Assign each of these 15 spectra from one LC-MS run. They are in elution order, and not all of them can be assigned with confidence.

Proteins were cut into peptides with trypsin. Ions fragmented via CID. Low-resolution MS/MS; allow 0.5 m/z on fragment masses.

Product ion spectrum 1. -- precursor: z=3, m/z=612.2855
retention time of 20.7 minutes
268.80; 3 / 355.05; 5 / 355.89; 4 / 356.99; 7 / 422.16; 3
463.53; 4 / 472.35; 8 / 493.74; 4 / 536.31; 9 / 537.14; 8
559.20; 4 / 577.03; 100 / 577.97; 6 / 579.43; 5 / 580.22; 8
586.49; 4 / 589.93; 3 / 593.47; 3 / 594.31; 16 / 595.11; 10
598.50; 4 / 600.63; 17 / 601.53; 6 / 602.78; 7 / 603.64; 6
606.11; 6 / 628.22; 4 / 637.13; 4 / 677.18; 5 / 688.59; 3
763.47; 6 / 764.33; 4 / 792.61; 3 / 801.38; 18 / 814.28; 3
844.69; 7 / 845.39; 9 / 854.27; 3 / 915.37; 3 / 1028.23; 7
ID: RQAEEAEEQSN[Deamidated]TNLSK, possible or RQAEEAEEQSNTN[Deamidated]LSK, unlikely or RQAEEAEEQ[Deamidated]SNTNLSK, unlikely
Identified fragments, taking the likeliest candidate:
268.80; 3 [none] / 355.05; 5 [none] / 355.89; 4 [none] / 356.99; 7 [none] / 422.16; 3 [none]
463.53; 4 [none] / 472.35; 8 [b8(2+)] / 493.74; 4 [none] / 536.31; 9 [b9(2+)] / 537.14; 8 [none]
559.20; 4 [none] / 577.03; 100 [none] / 577.97; 6 [none] / 579.43; 5 [none] / 580.22; 8 [none]
586.49; 4 [none] / 589.93; 3 [none] / 593.47; 3 [none] / 594.31; 16 [none] / 595.11; 10 [none]
598.50; 4 [none] / 600.63; 17 [none] / 601.53; 6 [none] / 602.78; 7 [none] / 603.64; 6 [none]
606.11; 6 [none] / 628.22; 4 [none] / 637.13; 4 [none] / 677.18; 5 [none] / 688.59; 3 [none]
763.47; 6 [none] / 764.33; 4 [none] / 792.61; 3 [none] / 801.38; 18 [b14(2+)] / 814.28; 3 [b7]
844.69; 7 [none] / 845.39; 9 [none] / 854.27; 3 [none] / 915.37; 3 [none] / 1028.23; 7 [none]

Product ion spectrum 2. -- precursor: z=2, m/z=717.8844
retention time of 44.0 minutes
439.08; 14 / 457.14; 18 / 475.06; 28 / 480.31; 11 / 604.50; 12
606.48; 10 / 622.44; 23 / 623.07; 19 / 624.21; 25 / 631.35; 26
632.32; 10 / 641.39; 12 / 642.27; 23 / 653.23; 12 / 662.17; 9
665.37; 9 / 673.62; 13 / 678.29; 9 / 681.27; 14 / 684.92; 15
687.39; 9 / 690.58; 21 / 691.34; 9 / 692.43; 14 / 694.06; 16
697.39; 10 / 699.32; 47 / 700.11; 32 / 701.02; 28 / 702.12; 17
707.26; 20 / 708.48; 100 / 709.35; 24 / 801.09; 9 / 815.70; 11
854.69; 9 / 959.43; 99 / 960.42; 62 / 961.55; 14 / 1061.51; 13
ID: no reliable match

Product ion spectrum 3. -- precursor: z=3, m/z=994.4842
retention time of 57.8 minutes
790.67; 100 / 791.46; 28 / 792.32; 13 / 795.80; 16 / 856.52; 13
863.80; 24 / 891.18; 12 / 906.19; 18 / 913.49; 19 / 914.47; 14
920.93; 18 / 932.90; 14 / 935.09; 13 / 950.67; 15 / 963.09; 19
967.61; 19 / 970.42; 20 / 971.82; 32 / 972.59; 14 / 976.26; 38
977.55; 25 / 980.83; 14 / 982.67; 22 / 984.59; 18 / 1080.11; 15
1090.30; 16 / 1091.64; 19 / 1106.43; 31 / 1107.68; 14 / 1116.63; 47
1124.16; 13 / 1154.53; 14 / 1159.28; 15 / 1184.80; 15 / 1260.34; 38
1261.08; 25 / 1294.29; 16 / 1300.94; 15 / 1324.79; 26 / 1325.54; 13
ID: unidentified

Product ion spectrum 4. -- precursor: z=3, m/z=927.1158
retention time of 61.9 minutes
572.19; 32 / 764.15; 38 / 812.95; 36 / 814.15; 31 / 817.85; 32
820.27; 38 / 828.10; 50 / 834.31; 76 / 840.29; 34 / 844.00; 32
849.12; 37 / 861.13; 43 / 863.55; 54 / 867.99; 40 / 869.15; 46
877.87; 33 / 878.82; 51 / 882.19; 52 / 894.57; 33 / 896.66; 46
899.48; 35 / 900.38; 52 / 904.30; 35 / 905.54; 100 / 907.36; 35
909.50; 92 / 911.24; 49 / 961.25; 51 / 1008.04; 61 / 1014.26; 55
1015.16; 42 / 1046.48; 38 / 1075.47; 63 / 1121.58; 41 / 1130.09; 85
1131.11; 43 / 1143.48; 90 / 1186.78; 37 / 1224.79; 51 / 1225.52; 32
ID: no confident match

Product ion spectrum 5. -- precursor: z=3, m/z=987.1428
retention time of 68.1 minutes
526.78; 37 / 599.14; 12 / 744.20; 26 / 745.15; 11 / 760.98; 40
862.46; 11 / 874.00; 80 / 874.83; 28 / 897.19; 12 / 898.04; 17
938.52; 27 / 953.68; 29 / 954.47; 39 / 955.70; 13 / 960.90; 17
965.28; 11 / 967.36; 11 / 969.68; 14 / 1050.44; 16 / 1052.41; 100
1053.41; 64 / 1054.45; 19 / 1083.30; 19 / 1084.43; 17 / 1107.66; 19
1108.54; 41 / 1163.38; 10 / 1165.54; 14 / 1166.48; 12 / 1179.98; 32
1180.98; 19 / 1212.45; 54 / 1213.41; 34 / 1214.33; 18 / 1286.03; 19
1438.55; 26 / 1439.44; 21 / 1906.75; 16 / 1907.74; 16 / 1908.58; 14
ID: FIQPEEPELEPEPEEIPVQEPEPEK at M+1, likely or FIQ[Deamidated]PEEPELEPEPEEIPVQEPEPEK, unlikely
Identified fragments, taking the likeliest candidate:
526.78; 37 [y9(2+)] / 599.14; 12 [y5] / 744.20; 26 [b6] / 745.15; 11 [b6 iso1] / 760.98; 40 [y13(2+)]
862.46; 11 [none] / 874.00; 80 [y15(2+)] / 874.83; 28 [none] / 897.19; 12 [b15(2+)] / 898.04; 17 [none]
938.52; 27 [y16(2+)] / 953.68; 29 [b16(2+)] / 954.47; 39 [none] / 955.70; 13 [none] / 960.90; 17 [none]
965.28; 11 [none] / 967.36; 11 [none] / 969.68; 14 [none] / 1050.44; 16 [y18-H2O(2+)] / 1052.41; 100 [y9]
1053.41; 64 [y9 iso1] / 1054.45; 19 [none] / 1083.30; 19 [b9] / 1084.43; 17 [none] / 1107.66; 19 [none]
1108.54; 41 [none] / 1163.38; 10 [y20-H2O(2+)] / 1165.54; 14 [y10] / 1166.48; 12 [y10 iso1] / 1179.98; 32 [none]
1180.98; 19 [none] / 1212.45; 54 [b10] / 1213.41; 34 [b10 iso1] / 1214.33; 18 [none] / 1286.03; 19 [y22(2+)]
1438.55; 26 [b12] / 1439.44; 21 [b12 iso1] / 1906.75; 16 [b16] / 1907.74; 16 [b16 iso1] / 1908.58; 14 [none]

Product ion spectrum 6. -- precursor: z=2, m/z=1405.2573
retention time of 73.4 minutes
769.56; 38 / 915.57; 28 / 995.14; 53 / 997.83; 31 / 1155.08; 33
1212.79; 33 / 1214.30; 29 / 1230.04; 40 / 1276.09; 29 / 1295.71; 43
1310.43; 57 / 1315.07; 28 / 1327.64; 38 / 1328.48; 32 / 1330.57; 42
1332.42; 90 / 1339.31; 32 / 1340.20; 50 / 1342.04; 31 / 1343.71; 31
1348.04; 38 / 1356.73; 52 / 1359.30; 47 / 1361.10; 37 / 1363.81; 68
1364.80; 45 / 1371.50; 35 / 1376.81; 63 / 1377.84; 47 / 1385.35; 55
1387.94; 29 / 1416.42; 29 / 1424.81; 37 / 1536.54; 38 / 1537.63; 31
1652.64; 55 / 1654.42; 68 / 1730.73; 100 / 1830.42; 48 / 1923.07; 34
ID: NMLFSGTNIAAGKAVGIVATTGVSTEIGK at M+2, unlikely or ETNELLKELGSLPLPLSASEQRQQK at M+1, unlikely
Identified fragments, taking the likeliest candidate:
769.56; 38 [none] / 915.57; 28 [y20(2+)] / 995.14; 53 [none] / 997.83; 31 [none] / 1155.08; 33 [none]
1212.79; 33 [none] / 1214.30; 29 [none] / 1230.04; 40 [none] / 1276.09; 29 [y13] / 1295.71; 43 [none]
1310.43; 57 [none] / 1315.07; 28 [none] / 1327.64; 38 [none] / 1328.48; 32 [none] / 1330.57; 42 [none]
1332.42; 90 [none] / 1339.31; 32 [none] / 1340.20; 50 [none] / 1342.04; 31 [none] / 1343.71; 31 [none]
1348.04; 38 [none] / 1356.73; 52 [none] / 1359.30; 47 [none] / 1361.10; 37 [none] / 1363.81; 68 [none]
1364.80; 45 [none] / 1371.50; 35 [none] / 1376.81; 63 [b14] / 1377.84; 47 [b14 iso1] / 1385.35; 55 [none]
1387.94; 29 [none] / 1416.42; 29 [none] / 1424.81; 37 [none] / 1536.54; 38 [none] / 1537.63; 31 [none]
1652.64; 55 [none] / 1654.42; 68 [none] / 1730.73; 100 [none] / 1830.42; 48 [none] / 1923.07; 34 [none]

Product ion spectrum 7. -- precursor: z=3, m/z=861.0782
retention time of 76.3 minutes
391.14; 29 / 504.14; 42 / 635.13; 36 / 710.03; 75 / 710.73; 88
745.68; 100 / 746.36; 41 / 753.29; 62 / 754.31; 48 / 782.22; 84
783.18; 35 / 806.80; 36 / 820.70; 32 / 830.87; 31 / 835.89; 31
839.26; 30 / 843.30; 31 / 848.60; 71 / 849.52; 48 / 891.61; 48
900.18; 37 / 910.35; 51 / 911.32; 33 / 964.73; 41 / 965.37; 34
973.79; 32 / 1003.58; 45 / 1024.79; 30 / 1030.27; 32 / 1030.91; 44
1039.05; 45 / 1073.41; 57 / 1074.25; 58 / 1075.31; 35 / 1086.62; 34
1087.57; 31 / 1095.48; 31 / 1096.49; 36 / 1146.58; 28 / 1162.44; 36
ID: QEAPPHIFSISDNAYQFMLTDR at M+1, probable
Modified residues: none; Share of listed intensity explained: 31%
Identified fragments:
391.14; 29 [y3] / 504.14; 42 [y4] / 635.13; 36 [y5] / 710.03; 75 [none] / 710.73; 88 [none]
745.68; 100 [none] / 746.36; 41 [none] / 753.29; 62 [none] / 754.31; 48 [none] / 782.22; 84 [y6]
783.18; 35 [y6 iso1] / 806.80; 36 [none] / 820.70; 32 [none] / 830.87; 31 [y14(2+)] / 835.89; 31 [b15(2+)]
839.26; 30 [none] / 843.30; 31 [none] / 848.60; 71 [none] / 849.52; 48 [none] / 891.61; 48 [none]
900.18; 37 [none] / 910.35; 51 [y7] / 911.32; 33 [y7 iso1] / 964.73; 41 [none] / 965.37; 34 [none]
973.79; 32 [none] / 1003.58; 45 [none] / 1024.79; 30 [none] / 1030.27; 32 [none] / 1030.91; 44 [none]
1039.05; 45 [b18(2+)] / 1073.41; 57 [y8] / 1074.25; 58 [none] / 1075.31; 35 [none] / 1086.62; 34 [none]
1087.57; 31 [none] / 1095.48; 31 [b19(2+)] / 1096.49; 36 [none] / 1146.58; 28 [none] / 1162.44; 36 [y20(2+)]

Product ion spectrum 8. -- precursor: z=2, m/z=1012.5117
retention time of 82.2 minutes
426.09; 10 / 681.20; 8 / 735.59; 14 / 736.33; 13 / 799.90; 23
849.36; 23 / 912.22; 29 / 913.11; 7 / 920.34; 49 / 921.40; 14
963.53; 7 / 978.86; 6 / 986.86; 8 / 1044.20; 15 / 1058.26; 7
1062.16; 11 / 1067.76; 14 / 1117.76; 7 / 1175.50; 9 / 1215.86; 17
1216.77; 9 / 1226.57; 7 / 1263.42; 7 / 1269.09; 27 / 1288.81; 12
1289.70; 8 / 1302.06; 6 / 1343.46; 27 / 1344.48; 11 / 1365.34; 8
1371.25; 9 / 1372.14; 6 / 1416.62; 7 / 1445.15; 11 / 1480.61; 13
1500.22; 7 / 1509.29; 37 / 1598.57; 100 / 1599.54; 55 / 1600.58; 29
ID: AAIAVPSAPYDITCLESFR, possible
Identified fragments:
426.09; 10 [b5] / 681.20; 8 [b8] / 735.59; 14 [none] / 736.33; 13 [y6-H2O] / 799.90; 23 [y14(2+)]
849.36; 23 [y15(2+)] / 912.22; 29 [none] / 913.11; 7 [none] / 920.34; 49 [none] / 921.40; 14 [none]
963.53; 7 [none] / 978.86; 6 [none] / 986.86; 8 [none] / 1044.20; 15 [none] / 1058.26; 7 [none]
1062.16; 11 [none] / 1067.76; 14 [none] / 1117.76; 7 [none] / 1175.50; 9 [none] / 1215.86; 17 [none]
1216.77; 9 [none] / 1226.57; 7 [none] / 1263.42; 7 [none] / 1269.09; 27 [none] / 1288.81; 12 [none]
1289.70; 8 [none] / 1302.06; 6 [none] / 1343.46; 27 [y11] / 1344.48; 11 [y11 iso1] / 1365.34; 8 [none]
1371.25; 9 [none] / 1372.14; 6 [none] / 1416.62; 7 [none] / 1445.15; 11 [none] / 1480.61; 13 [none]
1500.22; 7 [none] / 1509.29; 37 [none] / 1598.57; 100 [y14] / 1599.54; 55 [y14 iso1] / 1600.58; 29 [none]

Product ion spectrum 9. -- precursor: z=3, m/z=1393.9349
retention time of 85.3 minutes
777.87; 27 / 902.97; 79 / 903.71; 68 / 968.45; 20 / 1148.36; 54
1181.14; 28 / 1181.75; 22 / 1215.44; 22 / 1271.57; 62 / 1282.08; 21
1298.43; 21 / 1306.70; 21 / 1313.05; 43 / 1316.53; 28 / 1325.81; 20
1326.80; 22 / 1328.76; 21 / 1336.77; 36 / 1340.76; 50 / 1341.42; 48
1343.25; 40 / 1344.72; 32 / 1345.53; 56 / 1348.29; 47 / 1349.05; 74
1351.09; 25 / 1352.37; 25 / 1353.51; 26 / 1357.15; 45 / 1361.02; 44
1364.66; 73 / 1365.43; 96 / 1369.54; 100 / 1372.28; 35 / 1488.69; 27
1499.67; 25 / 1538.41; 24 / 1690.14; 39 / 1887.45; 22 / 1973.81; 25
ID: LGLGIDEDDPTVDDTSAAVTEEMPPLEGDDDTSRMEEVD at M+1, possible
Identified fragments:
777.87; 27 [none] / 902.97; 79 [y16(2+)] / 903.71; 68 [none] / 968.45; 20 [y17(2+)] / 1148.36; 54 [y20(2+)]
1181.14; 28 [none] / 1181.75; 22 [none] / 1215.44; 22 [none] / 1271.57; 62 [none] / 1282.08; 21 [none]
1298.43; 21 [none] / 1306.70; 21 [none] / 1313.05; 43 [none] / 1316.53; 28 [none] / 1325.81; 20 [none]
1326.80; 22 [none] / 1328.76; 21 [none] / 1336.77; 36 [none] / 1340.76; 50 [b13] / 1341.42; 48 [b26(2+)]
1343.25; 40 [none] / 1344.72; 32 [none] / 1345.53; 56 [none] / 1348.29; 47 [none] / 1349.05; 74 [none]
1351.09; 25 [none] / 1352.37; 25 [none] / 1353.51; 26 [y25-H2O(2+)] / 1357.15; 45 [none] / 1361.02; 44 [none]
1364.66; 73 [none] / 1365.43; 96 [none] / 1369.54; 100 [none] / 1372.28; 35 [none] / 1488.69; 27 [none]
1499.67; 25 [none] / 1538.41; 24 [none] / 1690.14; 39 [none] / 1887.45; 22 [none] / 1973.81; 25 [b37(2+)]

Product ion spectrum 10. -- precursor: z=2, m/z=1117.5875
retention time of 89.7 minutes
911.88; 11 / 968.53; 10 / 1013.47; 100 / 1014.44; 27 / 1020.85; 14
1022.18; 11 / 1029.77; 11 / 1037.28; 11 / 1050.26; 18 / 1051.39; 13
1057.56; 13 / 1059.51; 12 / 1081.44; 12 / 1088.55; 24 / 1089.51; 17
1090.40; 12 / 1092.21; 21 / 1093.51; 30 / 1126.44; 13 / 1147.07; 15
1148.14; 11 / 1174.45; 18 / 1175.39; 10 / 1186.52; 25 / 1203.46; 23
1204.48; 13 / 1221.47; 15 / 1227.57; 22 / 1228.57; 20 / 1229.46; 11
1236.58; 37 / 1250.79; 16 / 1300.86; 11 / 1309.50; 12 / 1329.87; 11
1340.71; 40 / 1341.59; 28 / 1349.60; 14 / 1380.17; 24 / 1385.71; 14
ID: MSFSN[Deamidated]GVAVLTIPDVQISLGGK, possible
Identified fragments:
911.88; 11 [none] / 968.53; 10 [none] / 1013.47; 100 [y10] / 1014.44; 27 [y10 iso1] / 1020.85; 14 [none]
1022.18; 11 [none] / 1029.77; 11 [none] / 1037.28; 11 [none] / 1050.26; 18 [none] / 1051.39; 13 [none]
1057.56; 13 [none] / 1059.51; 12 [none] / 1081.44; 12 [none] / 1088.55; 24 [none] / 1089.51; 17 [none]
1090.40; 12 [none] / 1092.21; 21 [none] / 1093.51; 30 [none] / 1126.44; 13 [y11] / 1147.07; 15 [none]
1148.14; 11 [none] / 1174.45; 18 [none] / 1175.39; 10 [none] / 1186.52; 25 [none] / 1203.46; 23 [b12-H2O]
1204.48; 13 [none] / 1221.47; 15 [b12] / 1227.57; 22 [y12] / 1228.57; 20 [y12 iso1] / 1229.46; 11 [none]
1236.58; 37 [none] / 1250.79; 16 [none] / 1300.86; 11 [none] / 1309.50; 12 [none] / 1329.87; 11 [none]
1340.71; 40 [y13] / 1341.59; 28 [y13 iso1] / 1349.60; 14 [none] / 1380.17; 24 [none] / 1385.71; 14 [none]

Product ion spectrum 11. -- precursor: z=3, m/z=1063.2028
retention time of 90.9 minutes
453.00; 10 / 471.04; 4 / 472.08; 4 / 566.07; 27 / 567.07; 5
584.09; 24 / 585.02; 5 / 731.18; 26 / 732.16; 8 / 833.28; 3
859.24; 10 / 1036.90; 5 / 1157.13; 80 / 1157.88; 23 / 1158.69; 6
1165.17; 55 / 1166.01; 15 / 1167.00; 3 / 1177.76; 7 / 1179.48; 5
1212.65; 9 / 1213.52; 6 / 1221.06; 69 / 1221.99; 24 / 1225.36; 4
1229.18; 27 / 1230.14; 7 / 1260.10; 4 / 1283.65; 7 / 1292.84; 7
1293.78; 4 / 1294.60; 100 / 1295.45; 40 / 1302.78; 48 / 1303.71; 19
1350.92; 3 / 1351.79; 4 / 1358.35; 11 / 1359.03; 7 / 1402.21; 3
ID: not identified

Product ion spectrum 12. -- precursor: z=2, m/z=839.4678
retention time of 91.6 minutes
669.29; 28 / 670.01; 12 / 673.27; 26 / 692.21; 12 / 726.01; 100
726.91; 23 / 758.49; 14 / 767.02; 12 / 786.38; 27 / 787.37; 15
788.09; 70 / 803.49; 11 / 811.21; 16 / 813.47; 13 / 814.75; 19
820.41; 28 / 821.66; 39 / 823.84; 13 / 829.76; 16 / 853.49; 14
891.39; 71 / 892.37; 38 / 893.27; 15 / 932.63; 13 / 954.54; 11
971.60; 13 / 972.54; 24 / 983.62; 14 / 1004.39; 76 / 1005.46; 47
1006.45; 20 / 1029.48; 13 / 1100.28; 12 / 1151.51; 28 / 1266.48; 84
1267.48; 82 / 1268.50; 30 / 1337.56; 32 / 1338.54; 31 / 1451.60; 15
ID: ILLAN[Deamidated]FLAQTEALMK at M+1, probable
Modified residues: deamidation on N5; Share of listed intensity explained: 63%
Identified fragments:
669.29; 28 [y12(2+)] / 670.01; 12 [none] / 673.27; 26 [b6] / 692.21; 12 [y6] / 726.01; 100 [y13(2+)]
726.91; 23 [none] / 758.49; 14 [none] / 767.02; 12 [none] / 786.38; 27 [b7] / 787.37; 15 [b7 iso1]
788.09; 70 [none] / 803.49; 11 [none] / 811.21; 16 [none] / 813.47; 13 [none] / 814.75; 19 [none]
820.41; 28 [y7] / 821.66; 39 [none] / 823.84; 13 [none] / 829.76; 16 [parent-H2O(2+)] / 853.49; 14 [none]
891.39; 71 [y8] / 892.37; 38 [y8 iso1] / 893.27; 15 [none] / 932.63; 13 [none] / 954.54; 11 [none]
971.60; 13 [none] / 972.54; 24 [none] / 983.62; 14 [none] / 1004.39; 76 [y9] / 1005.46; 47 [y9 iso1]
1006.45; 20 [none] / 1029.48; 13 [none] / 1100.28; 12 [none] / 1151.51; 28 [y10] / 1266.48; 84 [y11]
1267.48; 82 [y11 iso1] / 1268.50; 30 [none] / 1337.56; 32 [y12] / 1338.54; 31 [y12 iso1] / 1451.60; 15 [none]

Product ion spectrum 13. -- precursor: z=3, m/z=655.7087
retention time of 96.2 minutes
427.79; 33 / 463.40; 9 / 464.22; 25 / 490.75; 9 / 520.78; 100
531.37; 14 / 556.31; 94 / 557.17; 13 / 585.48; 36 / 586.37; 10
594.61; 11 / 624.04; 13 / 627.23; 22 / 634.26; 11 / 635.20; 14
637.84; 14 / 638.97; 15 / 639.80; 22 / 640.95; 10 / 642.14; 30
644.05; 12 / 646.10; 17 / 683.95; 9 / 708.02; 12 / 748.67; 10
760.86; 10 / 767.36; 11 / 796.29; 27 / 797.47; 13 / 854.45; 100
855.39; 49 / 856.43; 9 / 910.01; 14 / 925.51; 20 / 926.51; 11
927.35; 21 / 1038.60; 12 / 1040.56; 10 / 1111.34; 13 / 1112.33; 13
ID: IN[Deamidated]QDPQVMLAPLISIALK, possible or INQDPQ[Deamidated]VMLAPLISIALK, unlikely or INQ[Deamidated]DPQVMLAPLISIALK, unlikely
Identified fragments, taking the likeliest candidate:
427.79; 33 [y8(2+)] / 463.40; 9 [y9(2+)] / 464.22; 25 [none] / 490.75; 9 [none] / 520.78; 100 [b9(2+)]
531.37; 14 [y5] / 556.31; 94 [b10(2+)] / 557.17; 13 [none] / 585.48; 36 [y11(2+)] / 586.37; 10 [none]
594.61; 11 [none] / 624.04; 13 [none] / 627.23; 22 [none] / 634.26; 11 [none] / 635.20; 14 [none]
637.84; 14 [none] / 638.97; 15 [none] / 639.80; 22 [none] / 640.95; 10 [none] / 642.14; 30 [none]
644.05; 12 [none] / 646.10; 17 [none] / 683.95; 9 [none] / 708.02; 12 [none] / 748.67; 10 [none]
760.86; 10 [none] / 767.36; 11 [none] / 796.29; 27 [b7] / 797.47; 13 [b7 iso1] / 854.45; 100 [y8]
855.39; 49 [y8 iso1] / 856.43; 9 [none] / 910.01; 14 [b17(2+)] / 925.51; 20 [y9] / 926.51; 11 [none]
927.35; 21 [b8] / 1038.60; 12 [y10] / 1040.56; 10 [b9] / 1111.34; 13 [none] / 1112.33; 13 [none]

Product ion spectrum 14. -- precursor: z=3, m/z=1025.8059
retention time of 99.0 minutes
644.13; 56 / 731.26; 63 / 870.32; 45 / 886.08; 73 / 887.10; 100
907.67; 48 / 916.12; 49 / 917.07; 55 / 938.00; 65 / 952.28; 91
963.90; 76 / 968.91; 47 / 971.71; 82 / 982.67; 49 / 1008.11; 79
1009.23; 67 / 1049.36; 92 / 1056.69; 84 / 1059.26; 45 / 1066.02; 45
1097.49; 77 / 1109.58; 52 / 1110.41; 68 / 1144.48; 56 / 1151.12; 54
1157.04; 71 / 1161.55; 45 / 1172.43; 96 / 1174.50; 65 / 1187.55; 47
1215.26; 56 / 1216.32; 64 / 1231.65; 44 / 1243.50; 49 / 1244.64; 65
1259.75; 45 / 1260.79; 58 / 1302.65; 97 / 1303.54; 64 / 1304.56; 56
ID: unidentified

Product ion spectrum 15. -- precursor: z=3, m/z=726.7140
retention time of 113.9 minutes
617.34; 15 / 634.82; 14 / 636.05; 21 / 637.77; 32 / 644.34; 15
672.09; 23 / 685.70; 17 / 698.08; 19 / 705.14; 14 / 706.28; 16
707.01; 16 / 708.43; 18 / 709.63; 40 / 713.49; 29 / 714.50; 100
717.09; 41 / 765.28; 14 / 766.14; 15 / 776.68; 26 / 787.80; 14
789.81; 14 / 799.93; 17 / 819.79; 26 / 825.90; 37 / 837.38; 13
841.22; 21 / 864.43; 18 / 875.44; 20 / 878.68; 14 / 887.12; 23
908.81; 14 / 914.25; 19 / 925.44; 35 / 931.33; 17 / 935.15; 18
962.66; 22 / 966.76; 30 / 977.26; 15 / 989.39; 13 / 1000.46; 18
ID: not identified